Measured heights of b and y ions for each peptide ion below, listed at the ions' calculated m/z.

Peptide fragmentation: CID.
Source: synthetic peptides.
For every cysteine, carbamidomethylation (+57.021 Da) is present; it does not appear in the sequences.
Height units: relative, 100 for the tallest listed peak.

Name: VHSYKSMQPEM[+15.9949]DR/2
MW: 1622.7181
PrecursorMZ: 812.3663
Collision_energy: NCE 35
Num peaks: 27
237.135 17 b2
290.146 2 y2
324.167 12 b3
417.202 3 b7^2
437.181 7 y3
481.232 2 b8^2
487.230 11 b4
569.255 6 y9^2
615.325 20 b5
650.787 4 y10^2
663.277 81 y5
667.797 3 b11^2
694.303 45 y11^2
702.357 5 b6
725.310 7 b12^2
762.832 43 y12^2
791.335 36 y6
833.397 15 b7
922.376 20 y7
961.456 55 b8
1009.408 100 y8
1137.503 29 y9
1187.551 12 b10
1300.566 26 y10
1334.587 3 b11
1387.598 43 y11
1449.614 14 b12

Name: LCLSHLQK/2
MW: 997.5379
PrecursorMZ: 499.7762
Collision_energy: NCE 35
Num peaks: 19
147.113 8 y1
263.161 2 y4^2
274.122 36 b2
275.171 8 y2
306.152 1 b5^2
306.677 2 y5^2
363.219 2 y6^2
387.206 9 b3
388.255 12 y3
426.723 6 b7^2
443.234 61 y7^2
474.238 7 b4
525.314 13 y4
611.297 9 b5
612.346 47 y5
724.381 16 b6
725.430 100 y6
852.440 34 b7
885.461 9 y7

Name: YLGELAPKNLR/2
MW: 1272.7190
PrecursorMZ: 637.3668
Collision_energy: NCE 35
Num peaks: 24
277.155 14 b2
288.203 3 y2
314.200 6 y5^2
334.176 8 b3
349.719 4 y6^2
402.246 6 y3
406.261 11 y7^2
463.219 15 b4
470.782 8 y8^2
493.769 1 b9^2
499.293 100 y9^2
530.341 7 y4
550.311 1 b10^2
555.835 30 y10^2
576.303 7 b5
627.394 96 y5
647.340 4 b6
698.431 90 y6
744.393 3 b7
811.515 57 y7
940.557 5 y8
986.531 1 b9
997.579 51 y9
1099.615 8 b10

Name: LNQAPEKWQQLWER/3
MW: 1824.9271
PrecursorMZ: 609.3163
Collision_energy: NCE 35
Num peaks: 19
228.134 4 b2
304.162 2 y2
356.193 8 b3
427.230 11 b4
430.225 1 y6^2
490.241 7 y3
523.264 2 y7^2
548.283 3 b9^2
587.312 3 y8^2
603.325 10 y4
651.833 2 y9^2
668.854 5 b11^2
700.359 100 y10^2
731.383 7 y5
735.878 49 y11^2
799.907 43 y12^2
826.415 3 b13^2
856.929 5 y13^2
967.500 1 b8

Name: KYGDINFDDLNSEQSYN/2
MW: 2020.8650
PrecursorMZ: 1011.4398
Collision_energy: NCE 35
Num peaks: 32
292.166 1 b2
296.124 4 y2
349.187 3 b3
383.156 11 y3
464.214 12 b4
511.215 20 y4
577.298 47 b5
640.257 7 y5
691.341 36 b6
727.289 18 y6
756.336 7 b13^2
820.365 22 b14^2
838.409 68 b7
841.332 36 y7
863.881 34 b15^2
945.413 68 b16^2
953.436 61 b8
954.416 42 y8
1068.463 47 b9
1069.443 29 y9
1181.547 100 b10
1184.470 26 y10
1295.590 91 b11
1331.539 26 y11
1382.622 37 b12
1445.582 38 y12
1511.665 79 b13
1558.666 9 y13
1639.724 70 b14
1673.693 3 y14
1726.755 32 b15
1730.714 8 y15

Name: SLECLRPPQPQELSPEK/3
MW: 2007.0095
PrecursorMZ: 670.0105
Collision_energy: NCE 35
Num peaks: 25
201.123 4 b2
330.166 6 b3
373.208 2 y3
460.240 2 y4
464.243 28 y8^2
490.197 4 b4
541.277 28 b9^2
573.324 4 y5
576.798 2 y10^2
589.803 2 b10^2
603.281 69 b5
625.325 48 y11^2
653.832 4 b11^2
702.367 3 y6
703.375 54 y12^2
718.354 1 b12^2
759.382 41 b6
774.896 4 b13^2
818.412 1 b14^2
830.425 2 y7
839.933 74 y14^2
866.938 2 b15^2
904.454 100 y15^2
927.478 26 y8
1081.546 10 b9

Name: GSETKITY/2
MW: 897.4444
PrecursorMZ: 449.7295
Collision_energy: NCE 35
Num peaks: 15
145.061 5 b2
182.081 70 y1
274.103 5 b3
283.129 27 y2
359.193 12 b7^2
375.151 10 b4
377.703 18 y6^2
396.213 5 y3
421.219 2 y7^2
503.246 8 b5
524.308 15 y4
616.330 27 b6
625.356 35 y5
717.378 100 b7
754.398 25 y6

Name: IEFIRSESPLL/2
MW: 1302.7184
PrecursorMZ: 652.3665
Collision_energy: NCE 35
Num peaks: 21
243.134 13 b2
245.186 3 y2
342.239 44 y3
390.202 8 b3
429.271 25 y4
481.751 2 b8^2
503.286 4 b4
530.277 40 b9^2
531.303 13 y9^2
586.819 100 b10^2
595.824 3 y10^2
659.388 10 b5
746.420 2 b6
801.446 20 y7
875.462 42 b7
914.531 11 y8
962.494 96 b8
1059.547 10 b9
1061.599 41 y9
1172.631 9 b10
1190.642 2 y10

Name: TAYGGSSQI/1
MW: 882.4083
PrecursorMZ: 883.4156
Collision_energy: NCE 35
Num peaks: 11
347.193 4 y3
393.177 1 b4
434.225 4 y4
450.198 2 b5
491.246 9 y5
537.230 8 b6
548.267 29 y6
624.262 9 b7
711.331 100 y7
752.321 54 b8
782.368 1 y8

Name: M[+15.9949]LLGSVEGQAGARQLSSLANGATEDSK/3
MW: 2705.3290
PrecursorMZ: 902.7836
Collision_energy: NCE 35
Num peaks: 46
261.127 2 b2
349.172 1 y3
374.211 12 b3
431.232 2 b4
518.264 1 b5
579.262 5 y5
617.333 2 b6
643.830 3 b13^2
650.299 3 y6
707.321 11 y7
710.849 2 y14^2
746.375 4 b7
764.401 11 b15^2
788.900 7 y15^2
803.397 5 b8
807.917 9 b16^2
821.364 16 y8
824.418 4 y16^2
851.433 3 b17^2
852.929 14 y17^2
888.448 13 y18^2
892.401 25 y9
931.455 2 b9
943.494 10 b19^2
952.477 5 y19^2
980.988 20 y20^2
1000.515 8 b20^2
1002.492 3 b10
1005.485 5 y10
1029.026 5 b21^2
1045.509 31 y21^2
1059.514 4 b11
1064.544 8 b22^2
1092.517 9 y11
1095.043 18 y22^2
1115.068 2 b23^2
1130.551 3 b12
1138.559 19 y23^2
1167.070 100 y24^2
1179.549 14 y12
1223.612 42 y25^2
1237.103 5 b25^2
1280.619 5 b26^2
1286.652 1 b13
1292.633 2 y13
1420.691 2 y14

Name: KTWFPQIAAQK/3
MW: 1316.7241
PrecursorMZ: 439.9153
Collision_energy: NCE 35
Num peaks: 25
147.113 5 y1
173.608 5 y3^2
209.126 5 y4^2
230.150 3 b2
265.668 13 y5^2
275.171 2 y2
330.679 12 b5^2
346.208 27 y3
378.224 82 y7^2
394.708 98 b6^2
416.229 10 b3
417.246 100 y4
451.758 47 y8^2
486.769 28 b8^2
522.287 3 b9^2
530.330 87 y5
544.798 8 y9^2
563.298 75 b4
586.317 13 b10^2
595.322 27 y10^2
658.388 10 y6
660.350 5 b5
755.441 3 y7
788.409 32 b6
901.493 3 b7

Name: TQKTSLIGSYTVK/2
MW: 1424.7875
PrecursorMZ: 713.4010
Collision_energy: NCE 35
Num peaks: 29
230.114 17 b2
246.181 2 y2
347.229 4 y3
358.208 9 b3
386.732 1 b7^2
415.243 2 b8^2
459.256 15 b4
484.277 2 y9^2
510.292 7 y4
540.290 1 b10^2
546.288 5 b5
590.814 5 b11^2
597.324 11 y5
598.848 100 y11^2
640.348 2 b12^2
654.346 61 y6
659.372 16 b6
662.877 3 y12^2
767.430 35 y7
772.456 26 b7
829.478 4 b8
880.514 16 y8
916.510 4 b9
967.546 47 y9
1068.594 77 y10
1079.573 5 b10
1180.621 4 b11
1196.688 34 y11
1279.689 7 b12